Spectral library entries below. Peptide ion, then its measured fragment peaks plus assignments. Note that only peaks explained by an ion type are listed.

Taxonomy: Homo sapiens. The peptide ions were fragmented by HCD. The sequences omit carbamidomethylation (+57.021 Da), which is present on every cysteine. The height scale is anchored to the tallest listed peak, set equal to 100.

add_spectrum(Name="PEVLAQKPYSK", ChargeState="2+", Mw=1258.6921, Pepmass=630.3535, MZ=np.array([1033.608, 934.538, 821.450, 750.413, 622.352, 494.261, 459.262, 326.171, 234.145, 227.102, 199.107, 147.113, 136.075, 130.086, 129.102]), rel_int=np.array([31.8, 48.3, 44.5, 9.4, 9.1, 44.8, 7.3, 39.4, 9.4, 100.0, 43.8, 35.2, 56.1, 10.5, 77.5]), ann=["y9", "y8", "y7", "y6", "y5", "y4", "y8-NH3++", "b3", "y2", "b2", "a2", "y1", "imm. Y", "y1-NH3", "y1-H2O"])
Certainty: 0.99

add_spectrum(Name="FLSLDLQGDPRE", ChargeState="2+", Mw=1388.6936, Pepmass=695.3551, MZ=np.array([1129.549, 1042.517, 929.432, 814.406, 701.321, 684.294, 576.303, 573.263, 558.292, 443.265, 429.234, 401.214, 384.185, 383.201, 357.177, 348.192, 330.181, 316.150, 261.160, 254.161, 242.150, 233.165, 229.118, 201.123, 173.129, 120.081]), rel_int=np.array([22.9, 5.5, 13.9, 10.5, 10.1, 1.7, 3.6, 7.6, 3.5, 1.8, 3.5, 100.0, 2.4, 1.3, 1.1, 10.0, 9.0, 8.4, 19.3, 5.7, 1.4, 39.8, 1.9, 6.4, 5.6, 32.2]), ann=["y10", "y9", "y8", "y7", "y6", "y6-NH3", "b5", "y5", "b5-H2O", "b4-H2O", "int(LSLD)", "y3", "y3-NH3", "y3-H2O", "int(DLQ)", "b3", "b3-H2O", "int(SLD)", "b2", "int(PR)", "int(LQ)", "a2", "int(LD)", "int(LS)", "int(LS-CO)", "imm. F"])
Certainty: 0.99

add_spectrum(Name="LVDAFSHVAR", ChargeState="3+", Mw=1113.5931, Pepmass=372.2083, MZ=np.array([902.448, 787.421, 716.383, 699.354, 698.374, 569.315, 552.288, 551.304, 501.260, 482.283, 471.236, 465.258, 451.727, 442.722, 421.172, 395.203, 394.214, 358.695, 345.225, 334.140, 328.199, 324.166, 308.171, 286.139, 285.161, 246.156, 241.645, 237.134, 235.108, 225.098, 219.113, 215.102, 213.159, 207.113, 191.118, 187.108, 187.071, 185.165, 175.119, 159.076, 158.092, 120.081, 110.071]), rel_int=np.array([17.1, 19.7, 51.5, 2.2, 2.8, 98.2, 2.3, 5.9, 1.7, 42.7, 2.1, 2.4, 9.7, 1.3, 2.1, 2.0, 5.4, 9.5, 32.6, 8.5, 1.4, 4.9, 1.2, 13.2, 6.1, 18.9, 7.3, 3.0, 3.6, 6.9, 3.2, 19.0, 13.1, 3.0, 8.3, 7.3, 19.9, 100.0, 17.7, 39.0, 1.6, 82.5, 15.7]), ann=["y8", "y7", "y6", "y6-NH3", "y6-H2O", "y5", "y5-NH3", "y5-H2O", "y9++", "y4", "int(FSHV)", "y4-NH3", "y8++", "y8-H2O++", "int(DAFS)", "int(SHVA)", "y7++", "y6++", "y3", "int(DAF)", "y3-NH3", "int(SHV)", "int(HVA)", "int(VDA)", "y5++", "y2", "y4++", "int(HV)", "int(FS)", "int(SH)", "int(AF)", "int(VD)", "b2", "int(FS-CO)", "int(AF-CO)", "int(VD-CO)", "int(DA)", "a2", "y1", "int(DA-CO)", "y1-NH3", "imm. F", "imm. H"])
Certainty: 0.99

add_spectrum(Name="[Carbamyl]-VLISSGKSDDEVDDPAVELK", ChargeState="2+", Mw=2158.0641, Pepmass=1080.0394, MZ=np.array([1790.836, 1703.792, 1503.660, 1431.659, 1344.613, 1229.590, 1071.524, 1045.533, 895.930, 886.452, 771.427, 656.398, 559.348, 510.294, 488.308, 456.282, 397.208, 389.239, 371.228, 369.249, 360.189, 341.255, 314.207, 268.165, 260.196, 256.165, 243.133, 242.186, 228.171, 227.177, 201.123, 186.123, 169.097]), rel_int=np.array([11.1, 3.9, 24.5, 12.9, 4.7, 6.6, 4.2, 4.3, 4.3, 6.2, 13.2, 100.0, 4.2, 4.6, 14.7, 5.5, 21.5, 23.8, 22.6, 23.4, 4.7, 3.1, 4.5, 6.4, 22.6, 99.9, 3.4, 2.9, 2.8, 2.5, 11.1, 13.3, 13.2]), ann=["y17", "y16", "b14", "y13", "y12", "y11", "parent-NH3++", "b10", "y17++", "y8", "y7", "y6", "y5", "int(PAVEL)", "y4", "b4", "int(PAVE)", "y3", "y3-H2O", "b3", "int(SSGK)", "a3", "int(LIS)", "int(PAV)", "y2", "b2", "int(EL)", "y2-H2O", "a2", "int(LI)", "int(IS)", "int(GK)", "int(PA)"])
Certainty: 0.99

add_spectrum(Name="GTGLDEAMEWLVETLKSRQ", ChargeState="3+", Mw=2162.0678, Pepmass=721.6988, MZ=np.array([1519.786, 1388.749, 1370.743, 1259.720, 1073.640, 1056.615, 960.551, 917.958, 861.481, 860.438, 843.460, 795.923, 760.410, 732.438, 715.414, 694.878, 631.393, 630.362, 560.256, 518.305, 480.780, 429.211, 426.198, 390.208, 332.127, 329.181, 316.113, 314.116, 303.176, 301.187, 286.140, 261.090, 245.077, 229.119, 217.082, 216.098, 203.084, 201.124, 201.087, 198.087, 175.089, 171.113, 159.092, 159.077]), rel_int=np.array([6.3, 23.9, 4.3, 32.1, 57.6, 4.9, 100.0, 25.6, 90.7, 6.0, 6.2, 27.6, 20.6, 55.8, 5.6, 7.1, 24.0, 23.5, 3.8, 35.9, 12.8, 5.7, 4.1, 38.8, 15.3, 5.1, 33.6, 4.2, 5.2, 26.8, 11.8, 20.1, 38.0, 11.1, 13.9, 14.5, 10.7, 4.9, 4.8, 51.8, 2.9, 17.7, 31.8, 13.7]), ann=["y12", "y11", "y11-H2O", "y10", "y9", "y9-NH3", "y8", "y15++", "y7", "y14++", "y7-H2O", "y13++", "y12++", "y6", "y6-NH3", "y11++", "y5", "y10++", "int(MEWL)", "y4", "y8++", "int(EWL)", "b5-H2O", "y3", "int(EAM)", "b4", "int(DEA)", "int(EAM-H2O)", "y2", "a4", "int(GLD)", "int(ME)", "int(DE)", "int(LD)", "int(DE-CO)", "b3", "int(AM)", "int(LD-CO)", "int(EA)", "b3-H2O", "int(AM-CO)", "int(GL)", "imm. W", "b2"])
Certainty: 0.99